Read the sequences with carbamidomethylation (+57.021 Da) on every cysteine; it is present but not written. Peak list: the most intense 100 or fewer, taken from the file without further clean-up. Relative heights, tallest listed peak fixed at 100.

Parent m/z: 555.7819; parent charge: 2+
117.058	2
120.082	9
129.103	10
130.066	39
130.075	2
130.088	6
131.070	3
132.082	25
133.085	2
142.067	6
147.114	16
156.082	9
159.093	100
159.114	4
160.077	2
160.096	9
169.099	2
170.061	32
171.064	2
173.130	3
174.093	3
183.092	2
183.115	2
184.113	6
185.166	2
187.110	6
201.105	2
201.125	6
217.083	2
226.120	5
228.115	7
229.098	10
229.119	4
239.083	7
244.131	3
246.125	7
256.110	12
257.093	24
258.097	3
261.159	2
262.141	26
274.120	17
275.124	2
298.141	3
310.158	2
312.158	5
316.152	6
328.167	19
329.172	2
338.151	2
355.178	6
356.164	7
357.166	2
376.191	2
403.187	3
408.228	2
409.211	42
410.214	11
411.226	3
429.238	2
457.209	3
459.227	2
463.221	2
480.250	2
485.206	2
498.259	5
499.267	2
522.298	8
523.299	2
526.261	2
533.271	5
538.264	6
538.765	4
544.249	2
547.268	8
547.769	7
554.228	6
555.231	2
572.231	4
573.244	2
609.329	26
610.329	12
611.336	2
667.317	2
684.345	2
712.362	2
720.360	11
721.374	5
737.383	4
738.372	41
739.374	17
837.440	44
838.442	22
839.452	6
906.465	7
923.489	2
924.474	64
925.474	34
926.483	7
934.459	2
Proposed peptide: WSVESIFN(deam)K
How sure: secure, 99%
PTMs: deamidation on N8 | Theoretical neutral mass: 1109.5393 Da | Matched intensity: 68% | Bond coverage: 8 of 8 | Organism: Homo sapiens | Precursor neutral mass: 1109.549 Da | Order not shown by the fragments: none
Peak labels: {"120.082": "F immonium", "129.103": "y1-H2O+", "130.088": "y1-NH3+", "147.114": "y1+", "159.093": "W immonium", "159.114": "internal-SV-CO", "160.096": "W immonium iso1", "169.099": "internal-SV-H2O", "173.130": "internal-SI-CO", "183.115": "internal-SI-H2O", "187.110": "internal-SV", "201.125": "internal-SI", "217.083": "internal-ES", "229.119": "internal-VE", "244.131": "y2-H2O+", "246.125": "a2+", "256.110": "b2-H2O+", "262.141": "y2+", "274.120": "b2+", "275.124": "b2+ iso1", "298.141": "internal-SVE-H2O", "316.152": "internal-SVE", "355.178": "b3-H2O+", "376.191": "internal-IFN(deam)", "403.187": "internal-SVES", "409.211": "y3+", "410.214": "y3+ iso1", "429.238": "internal-VESI", "463.221": "internal-SIFN(deam)", "522.298": "y4+", "523.299": "y4+ iso1", "547.268": "p-NH3++", "547.769": "p-NH3++ iso1", "609.329": "y5+", "610.329": "y5+ iso1", "611.336": "y5+ iso2", "684.345": "b6-H2O+", "720.360": "y6-H2O+", "738.372": "y6+", "739.374": "y6+ iso1", "837.440": "y7+", "838.442": "y7+ iso1", "839.452": "y7+ iso2", "906.465": "y8-H2O+", "924.474": "y8+", "925.474": "y8+ iso1", "926.483": "y8+ iso2"}

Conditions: Source species: Homo sapiens. Enzyme: trypsin. Fragment ions were generated by HCD.